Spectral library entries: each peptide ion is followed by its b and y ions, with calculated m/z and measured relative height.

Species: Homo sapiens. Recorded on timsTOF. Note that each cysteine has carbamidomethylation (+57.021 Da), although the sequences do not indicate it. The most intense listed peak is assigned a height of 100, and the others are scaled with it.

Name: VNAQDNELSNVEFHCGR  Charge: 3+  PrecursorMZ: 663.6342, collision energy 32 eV
214.119	67 b2
285.156	65 b3
338.653	78 y5^2+
392.171	89 y3
403.174	59 y6^2+
413.214	77 b4
452.708	59 y7^2+
509.730	76 y8^2+
528.241	55 b5
529.230	100 y4
553.246	46 y9^2+
609.788	79 y10^2+
642.284	27 b6
674.309	80 y11^2+
676.298	59 y5
731.331	48 y12^2+
771.327	25 b7
788.844	57 y13^2+
805.341	56 y6
852.873	57 y14^2+
879.381	66 b15^2+
888.392	55 y15^2+
904.409	23 y7
945.413	57 y16^2+
971.443	46 b9
1018.452	42 y8
1085.486	39 b10
1105.484	39 y9
1184.554	48 b11
1218.568	48 y10
1347.611	76 y11
1576.681	28 y13

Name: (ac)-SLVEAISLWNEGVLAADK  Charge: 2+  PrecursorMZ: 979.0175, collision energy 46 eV
243.134	12 b2
262.140	6 y2
333.177	18 y3
342.202	26 b3
404.214	13 y4
471.245	60 b4
517.298	19 y5
542.282	100 b5
616.366	7 y6
655.366	57 b6
673.388	14 y7
742.398	11 b7
802.430	8 y8
855.482	4 b8
916.473	11 y9
1041.562	11 b9
1102.553	11 y10
1155.604	3 b10
1215.637	10 y11
1284.647	3 b11
1302.669	26 y12
1341.668	3 b12
1415.753	4 y13
1440.737	3 b13
1486.790	7 y14
1615.833	2 y15
1695.895	3 b16

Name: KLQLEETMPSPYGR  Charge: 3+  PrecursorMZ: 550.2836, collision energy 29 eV
246.632	34 y4^2+
290.148	23 y5^2+
306.689	28 b5^2+
338.674	49 y6^2+
370.245	41 b3
371.211	54 b6^2+
395.204	48 y3
404.195	44 y7^2+
421.735	39 b7^2+
483.329	36 b4
492.257	40 y4
535.781	60 b9^2+
579.289	28 y5
579.297	20 b10^2+
612.372	66 b5
676.341	100 y6
709.355	20 b12^2+
741.414	23 b6
807.382	25 y7
842.462	43 b7
908.429	27 y8
973.502	40 b8

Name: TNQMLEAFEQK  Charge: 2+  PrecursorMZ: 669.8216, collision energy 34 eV
216.098	42 b2
275.171	45 y2
344.156	100 b3
404.214	20 y3
475.197	40 b4
551.282	44 y4
588.281	30 b5
622.320	34 y5
717.324	13 b6
751.362	58 y6
788.361	22 b7
864.446	81 y7
995.487	53 y8
1064.472	28 b9
1123.545	42 y9

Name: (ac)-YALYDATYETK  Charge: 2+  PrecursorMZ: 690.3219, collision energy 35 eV
248.160	27 y2
277.118	100 b2
377.203	20 y3
390.202	37 b3
540.266	47 y4
553.266	22 b4
641.314	30 y5
668.293	9 b5
712.351	51 y6
739.330	21 b6
827.378	51 y7
840.377	22 b7
990.441	78 y8
1103.526	47 y9
1174.563	29 y10